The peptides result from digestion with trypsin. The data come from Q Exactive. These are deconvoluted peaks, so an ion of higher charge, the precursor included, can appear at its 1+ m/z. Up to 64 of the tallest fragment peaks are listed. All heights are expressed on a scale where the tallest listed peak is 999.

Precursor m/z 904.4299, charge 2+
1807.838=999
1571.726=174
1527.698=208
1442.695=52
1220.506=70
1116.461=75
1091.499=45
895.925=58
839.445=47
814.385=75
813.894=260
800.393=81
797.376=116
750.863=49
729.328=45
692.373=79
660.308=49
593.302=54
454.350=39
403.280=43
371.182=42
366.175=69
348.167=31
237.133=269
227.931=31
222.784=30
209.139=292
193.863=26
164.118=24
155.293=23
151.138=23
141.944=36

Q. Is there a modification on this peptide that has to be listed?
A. No.

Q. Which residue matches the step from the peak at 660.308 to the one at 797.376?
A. With a residue mass of 137.059, histidine (H) matches the gap of 137.068.

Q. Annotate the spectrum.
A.
209.139 → a2+
237.133 → b2+
813.894 → b15++
1527.698 → b14+
1571.726 → y14+
797.376 → y7+
692.373 → b6+
366.175 → b3+
895.925 → precursor-NH3++
593.302 → b5+
1442.695 → y13+
660.308 → y6+
839.445 → b7+
348.167 → b3-H2O+

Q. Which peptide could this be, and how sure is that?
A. HVEVQVFGDHHGNAVY (prob. 0.99)